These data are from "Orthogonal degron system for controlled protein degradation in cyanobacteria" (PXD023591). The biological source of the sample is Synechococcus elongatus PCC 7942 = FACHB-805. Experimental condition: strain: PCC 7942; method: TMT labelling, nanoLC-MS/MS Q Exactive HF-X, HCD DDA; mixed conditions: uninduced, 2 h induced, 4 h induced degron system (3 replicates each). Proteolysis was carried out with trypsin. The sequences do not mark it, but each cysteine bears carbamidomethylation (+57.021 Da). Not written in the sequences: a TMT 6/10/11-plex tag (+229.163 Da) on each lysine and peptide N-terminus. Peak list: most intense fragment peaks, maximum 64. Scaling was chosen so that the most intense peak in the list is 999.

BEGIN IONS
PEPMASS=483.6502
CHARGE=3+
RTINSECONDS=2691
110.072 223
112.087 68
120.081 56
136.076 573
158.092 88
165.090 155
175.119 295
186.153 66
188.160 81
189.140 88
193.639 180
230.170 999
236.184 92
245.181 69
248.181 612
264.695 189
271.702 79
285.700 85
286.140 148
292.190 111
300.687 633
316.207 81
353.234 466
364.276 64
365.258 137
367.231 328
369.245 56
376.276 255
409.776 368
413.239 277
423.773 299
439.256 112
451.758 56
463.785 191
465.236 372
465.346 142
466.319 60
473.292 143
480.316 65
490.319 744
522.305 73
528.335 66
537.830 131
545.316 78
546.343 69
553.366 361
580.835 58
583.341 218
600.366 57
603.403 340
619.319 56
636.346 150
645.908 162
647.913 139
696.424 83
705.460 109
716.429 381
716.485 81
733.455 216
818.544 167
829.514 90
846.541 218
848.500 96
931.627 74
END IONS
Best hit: RLAYLINK, 0.99
Calculated monoisotopic mass: 1447.9281 Da; Precursor error: +0.5 ppm; Explained intensity: 46%; Backbone bonds with an ion: 6 of 7; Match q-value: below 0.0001; Residues the ladder does not order: L2-A3
What each peak is: 230.170 cleaved tag | 490.319 y2 | 136.076 immonium Y | 716.429 b4-NH3 | 553.366 b3-NH3 | 603.403 y3 | 367.231 b4++ | 423.773 b5++ | 376.276 y1 | 846.541 b5 | 733.455 b4 | 193.639 b1++ | 818.544 a5 | 473.292 y2-NH3 | 705.460 a4 | 829.514 b5-NH3 | 285.700 b3++ | 716.485 y4 | 112.087 immonium R-NH3 | 528.335 b7-H2O++ | 480.316 b6++
Apparently also in the isolation window: RVDLVNYAIR (3+, m/z 483.29): 175.119 y1 | 522.305 y4 | 600.366 b3 | 636.346 y5 | 848.500 y7